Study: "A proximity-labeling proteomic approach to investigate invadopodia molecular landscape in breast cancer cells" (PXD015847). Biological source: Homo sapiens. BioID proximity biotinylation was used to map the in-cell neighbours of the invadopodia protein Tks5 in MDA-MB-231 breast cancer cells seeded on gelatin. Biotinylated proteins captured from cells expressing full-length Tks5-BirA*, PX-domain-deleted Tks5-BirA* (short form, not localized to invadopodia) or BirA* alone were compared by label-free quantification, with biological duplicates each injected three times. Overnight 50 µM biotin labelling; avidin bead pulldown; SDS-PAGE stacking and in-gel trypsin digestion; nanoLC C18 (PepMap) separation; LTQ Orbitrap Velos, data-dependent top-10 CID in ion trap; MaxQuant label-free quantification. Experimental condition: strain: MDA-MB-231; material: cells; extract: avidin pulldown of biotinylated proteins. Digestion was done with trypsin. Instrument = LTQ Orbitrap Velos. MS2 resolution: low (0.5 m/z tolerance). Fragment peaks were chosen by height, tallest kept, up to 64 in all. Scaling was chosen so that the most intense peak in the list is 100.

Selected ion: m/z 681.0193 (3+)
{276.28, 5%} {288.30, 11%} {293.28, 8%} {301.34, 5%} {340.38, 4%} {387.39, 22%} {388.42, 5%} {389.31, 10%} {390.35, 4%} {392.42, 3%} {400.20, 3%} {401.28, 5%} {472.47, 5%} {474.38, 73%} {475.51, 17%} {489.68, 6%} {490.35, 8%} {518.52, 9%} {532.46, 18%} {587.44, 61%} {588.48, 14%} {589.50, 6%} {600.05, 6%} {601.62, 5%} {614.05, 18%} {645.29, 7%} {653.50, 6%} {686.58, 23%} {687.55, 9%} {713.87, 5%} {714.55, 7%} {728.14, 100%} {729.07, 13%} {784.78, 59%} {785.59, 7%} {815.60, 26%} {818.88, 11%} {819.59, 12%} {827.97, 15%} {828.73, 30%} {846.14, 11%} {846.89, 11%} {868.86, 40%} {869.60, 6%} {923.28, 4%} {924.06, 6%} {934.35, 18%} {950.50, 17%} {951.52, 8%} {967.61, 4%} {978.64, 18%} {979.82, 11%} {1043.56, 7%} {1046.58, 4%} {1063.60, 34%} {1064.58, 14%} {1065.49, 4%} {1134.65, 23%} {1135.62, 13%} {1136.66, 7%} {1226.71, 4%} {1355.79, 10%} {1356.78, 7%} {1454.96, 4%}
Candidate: FQLTD(+57.02)C(+57.02)QIYEVLSVIR
Conf.: leaning, 75%
Other candidates: none of these (doubtful, 25%)
Annotated peaks:
y2 +IR	288.30
y3 +V	387.39
y4 +S	474.38
y5 +L	587.44
y6 +V	686.58
y7 +E	815.60
y8 +Y	978.64
b2 +FQ	276.28
b3 +L	389.31
b4 +T	490.35
b7 +D(+57.02)C(+57.02)Q	950.50
b8 +I	1063.60
b8²⁺	532.46
b9 +Y	1226.71
b9²⁺	614.05
b10 +E	1355.79
b11²⁺ +V	728.14
b12²⁺ +L	784.78
b13²⁺ +S	827.97
b15²⁺ +VI	934.35
y10-H2O²⁺	601.62
b5-NH3	645.29
b8-NH3	1046.58
b14-H2O²⁺	868.86
y3 13C	388.42
b3 13C	390.35
y4 13C	475.51
y5 13C	588.48
y6 13C	687.55
b7 13C	951.52
y8 13C	979.82
b8 13C	1064.58
b10 13C	1356.78